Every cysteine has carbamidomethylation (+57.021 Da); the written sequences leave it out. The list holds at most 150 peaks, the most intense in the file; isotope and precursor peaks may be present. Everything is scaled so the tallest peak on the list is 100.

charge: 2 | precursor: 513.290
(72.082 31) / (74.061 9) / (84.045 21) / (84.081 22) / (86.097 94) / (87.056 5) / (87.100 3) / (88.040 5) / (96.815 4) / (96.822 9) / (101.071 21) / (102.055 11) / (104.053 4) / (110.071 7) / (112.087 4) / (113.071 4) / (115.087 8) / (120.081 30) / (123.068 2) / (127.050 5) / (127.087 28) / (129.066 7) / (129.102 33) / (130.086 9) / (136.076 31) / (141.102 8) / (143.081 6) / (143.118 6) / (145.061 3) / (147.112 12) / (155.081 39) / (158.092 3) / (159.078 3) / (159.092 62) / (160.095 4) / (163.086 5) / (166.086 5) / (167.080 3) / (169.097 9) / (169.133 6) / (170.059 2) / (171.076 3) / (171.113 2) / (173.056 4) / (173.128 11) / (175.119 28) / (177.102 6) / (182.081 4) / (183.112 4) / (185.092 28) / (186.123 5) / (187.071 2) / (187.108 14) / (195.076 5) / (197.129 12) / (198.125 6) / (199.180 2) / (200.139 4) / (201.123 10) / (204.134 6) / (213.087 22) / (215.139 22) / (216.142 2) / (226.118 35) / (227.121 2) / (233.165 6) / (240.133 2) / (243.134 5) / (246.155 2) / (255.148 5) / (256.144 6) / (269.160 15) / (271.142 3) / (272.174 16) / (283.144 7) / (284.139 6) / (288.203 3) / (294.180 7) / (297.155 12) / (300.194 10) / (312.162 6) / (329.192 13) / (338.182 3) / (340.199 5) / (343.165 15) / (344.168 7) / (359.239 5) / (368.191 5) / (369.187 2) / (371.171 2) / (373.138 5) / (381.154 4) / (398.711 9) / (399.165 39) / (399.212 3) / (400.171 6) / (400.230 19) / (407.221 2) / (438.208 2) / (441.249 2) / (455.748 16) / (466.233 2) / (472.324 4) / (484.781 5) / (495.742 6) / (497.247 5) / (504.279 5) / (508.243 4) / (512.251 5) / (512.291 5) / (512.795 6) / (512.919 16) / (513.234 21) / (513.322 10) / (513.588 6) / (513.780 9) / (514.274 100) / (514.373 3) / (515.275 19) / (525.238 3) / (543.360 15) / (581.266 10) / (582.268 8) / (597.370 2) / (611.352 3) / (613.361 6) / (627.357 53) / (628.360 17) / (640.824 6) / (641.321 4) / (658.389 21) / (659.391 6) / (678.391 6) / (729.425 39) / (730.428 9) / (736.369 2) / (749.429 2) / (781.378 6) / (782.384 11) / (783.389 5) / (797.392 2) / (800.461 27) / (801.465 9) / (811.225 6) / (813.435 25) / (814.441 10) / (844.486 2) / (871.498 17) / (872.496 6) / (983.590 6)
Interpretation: GPAAADALLAR
Posterior probability: 0.99
PTMs: none
Intensity explained: 27%
Bonds covered: 10 of 10
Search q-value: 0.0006
Peptide ends: one end was not made by the enzyme
Residues whose order the peaks leave open: none
Fragment matches: 175.119 y1, 246.155 y2, 359.239 y3, 472.324 y4, 543.360 y5, 658.389 y6, 729.425 y7, 800.461 y8, 871.498 y9, 484.781 y10²⁺, 155.081 b2, 226.118 b3, 297.155 b4, 368.191 b5, 158.092 y1-NH3, 127.087 a2, 198.125 a3, 269.160 a4, 340.199 a5, 240.133 internal PAA, 86.097 immonium L/I, 88.040 immonium D, 112.087 immonium R-NH3, 87.100 immonium L/I iso1, 227.121 b3 iso1, 659.391 y6 iso1, 730.428 y7 iso1, 801.465 y8 iso1, 872.496 y9 iso1

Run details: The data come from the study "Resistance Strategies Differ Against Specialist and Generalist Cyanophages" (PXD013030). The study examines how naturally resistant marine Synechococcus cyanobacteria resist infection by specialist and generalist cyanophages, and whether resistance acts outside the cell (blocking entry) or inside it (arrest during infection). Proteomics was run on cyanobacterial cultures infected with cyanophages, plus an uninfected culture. Conditions of this sample: organism: Synechococcus; treatment: uninfected. Peptides were generated by digestion with trypsin. For these measurements the instrument was Q Exactive and fragmentation was done by HCD.